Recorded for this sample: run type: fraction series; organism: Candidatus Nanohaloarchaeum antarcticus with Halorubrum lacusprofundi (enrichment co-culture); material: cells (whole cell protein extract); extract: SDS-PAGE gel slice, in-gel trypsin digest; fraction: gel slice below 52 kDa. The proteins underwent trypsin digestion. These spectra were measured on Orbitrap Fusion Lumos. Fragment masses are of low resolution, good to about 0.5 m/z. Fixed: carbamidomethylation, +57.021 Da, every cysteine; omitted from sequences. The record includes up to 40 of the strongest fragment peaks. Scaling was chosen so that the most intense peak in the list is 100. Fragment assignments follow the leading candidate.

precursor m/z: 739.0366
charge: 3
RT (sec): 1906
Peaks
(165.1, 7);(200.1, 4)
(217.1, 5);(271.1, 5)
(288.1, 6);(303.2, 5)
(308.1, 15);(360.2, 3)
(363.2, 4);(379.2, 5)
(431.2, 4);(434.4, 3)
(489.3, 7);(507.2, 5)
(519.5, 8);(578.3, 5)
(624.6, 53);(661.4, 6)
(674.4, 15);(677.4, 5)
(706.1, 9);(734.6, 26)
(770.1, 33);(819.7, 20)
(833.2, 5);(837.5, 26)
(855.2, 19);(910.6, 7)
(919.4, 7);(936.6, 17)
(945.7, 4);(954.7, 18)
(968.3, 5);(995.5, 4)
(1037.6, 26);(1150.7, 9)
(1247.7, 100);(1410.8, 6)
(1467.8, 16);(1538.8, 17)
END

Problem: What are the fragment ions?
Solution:
303.2 y2 +QR
674.4 y6
837.5 y7 +Y
936.6 y8 +V
1037.6 y9 +T
519.5 y9++
1150.7 y10 +I
1247.7 y11 +P
624.6 y11++
1410.8 y12 +Y
706.1 y12++
1467.8 y13 +G
734.6 y13++
1538.8 y14 +A
770.1 y14++
819.7 y15++ +V
954.7 y18++ +AQA
308.1 b2 +FC
379.2 b3 +A
507.2 b4 +Q
578.3 b5 +A
677.4 b6 +V
945.7 y18-H2O++
855.2 y16++ or b16-H2O++

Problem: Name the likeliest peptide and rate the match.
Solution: FCAQAVAGYPITVYGKGEQR
Assignment confidence: firm
Not ruled out: none in contention

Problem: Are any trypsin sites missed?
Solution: n = 1; after K16.